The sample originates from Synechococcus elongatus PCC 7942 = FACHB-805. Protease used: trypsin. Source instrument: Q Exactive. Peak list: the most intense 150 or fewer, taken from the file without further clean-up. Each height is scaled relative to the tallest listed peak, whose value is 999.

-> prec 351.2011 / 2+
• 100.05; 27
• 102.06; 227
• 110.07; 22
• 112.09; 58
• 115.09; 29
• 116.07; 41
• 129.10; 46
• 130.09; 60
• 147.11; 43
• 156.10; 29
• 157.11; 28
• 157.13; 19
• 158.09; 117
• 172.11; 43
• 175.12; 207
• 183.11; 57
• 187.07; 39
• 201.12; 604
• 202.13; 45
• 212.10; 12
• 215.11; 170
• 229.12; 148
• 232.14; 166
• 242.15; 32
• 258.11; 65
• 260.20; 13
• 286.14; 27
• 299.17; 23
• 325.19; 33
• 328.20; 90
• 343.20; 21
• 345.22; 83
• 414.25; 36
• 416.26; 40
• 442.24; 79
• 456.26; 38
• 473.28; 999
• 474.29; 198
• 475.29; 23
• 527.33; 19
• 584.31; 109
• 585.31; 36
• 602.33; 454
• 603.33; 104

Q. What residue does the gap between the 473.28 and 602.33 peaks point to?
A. Subtraction gives 129.05, which matches the residue mass of glutamate (E) (129.04).

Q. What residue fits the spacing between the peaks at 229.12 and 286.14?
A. gap=57.02; residue=glycine (G); residue mass=57.02

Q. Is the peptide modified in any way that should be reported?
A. No, none.

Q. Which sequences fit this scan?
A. VEGAIGR
ID confidence: 99%

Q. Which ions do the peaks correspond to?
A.
473.28 y5
201.12 a2
602.33 y6
102.06 imm E
175.12 y1
474.29 y5 M+1
215.11 y2-NH3
232.14 y2
229.12 b2
158.09 y1-NH3
584.31 y6-H2O
603.33 y6 M+1
328.20 y3-NH3
345.22 y3
258.11 internal EGA
112.09 imm R-NH3
202.13 a2 M+1
416.26 y4
187.07 internal EG
456.26 y5-NH3
585.31 y6-H2O M+1
242.15 internal GAI
157.11 y1-H2O
286.14 b3
475.29 y5 M+2
299.17 internal GAIG

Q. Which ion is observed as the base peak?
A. The peak at m/z 473.28 belongs to y5, i.e. the last 5 residues (GAIGR), charge 1+.

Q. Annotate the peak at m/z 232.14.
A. m/z 232.14 is due to y2, that is, the last 2 residues (GR), charge 1+.

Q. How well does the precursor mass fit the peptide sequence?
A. Since the calculated m/z is 351.2007, the error works out to +1.2 ppm.